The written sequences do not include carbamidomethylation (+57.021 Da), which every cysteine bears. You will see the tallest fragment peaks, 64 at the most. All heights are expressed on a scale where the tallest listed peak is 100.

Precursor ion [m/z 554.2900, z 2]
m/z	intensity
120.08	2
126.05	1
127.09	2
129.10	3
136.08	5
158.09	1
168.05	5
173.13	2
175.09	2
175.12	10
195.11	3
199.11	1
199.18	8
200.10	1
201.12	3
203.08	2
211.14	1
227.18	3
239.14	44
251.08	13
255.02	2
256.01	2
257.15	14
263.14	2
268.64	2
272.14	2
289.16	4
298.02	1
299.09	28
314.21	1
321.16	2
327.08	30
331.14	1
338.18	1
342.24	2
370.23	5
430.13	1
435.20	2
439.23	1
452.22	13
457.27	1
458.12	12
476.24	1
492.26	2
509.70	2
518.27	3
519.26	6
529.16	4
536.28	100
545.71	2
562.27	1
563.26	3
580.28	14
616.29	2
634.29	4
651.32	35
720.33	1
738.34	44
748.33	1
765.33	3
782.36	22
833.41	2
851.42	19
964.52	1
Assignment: (ac)-TLLSDPTYR
Conf.: 0.90
Mods: acetylation on the N-terminus; Chemical formula: C49H78N12O17; Bond coverage: 7 of 8; Taxon: Homo sapiens; Neutral mass: 1106.565 Da; Residues whose order the peaks leave open: T1-L2
Identified fragments: 136.08: imm(Y) | 158.09: y1-NH3 | 173.13: int LS-CO | 175.12: y1 | 199.11: int PT | 199.18: int LL-CO | 201.12: int LS | 227.18: int LL | 239.14: b2-H2O | 257.15: b2 | 268.64: y4++ | 314.21: int LLS | 321.16: y2-NH3 | 338.18: y2 | 342.24: a3 | 370.23: b3 | 439.23: y3 | 457.27: b4 | 518.27: y4-H2O | 519.26: y4-NH3 | 536.28: y4 | 720.33: y6-H2O | 738.34: y6 | 833.41: y7-H2O | 851.42: y7

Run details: Sample from Homo sapiens. The enzyme used for digestion was trypsin. Precursors were fragmented using HCD.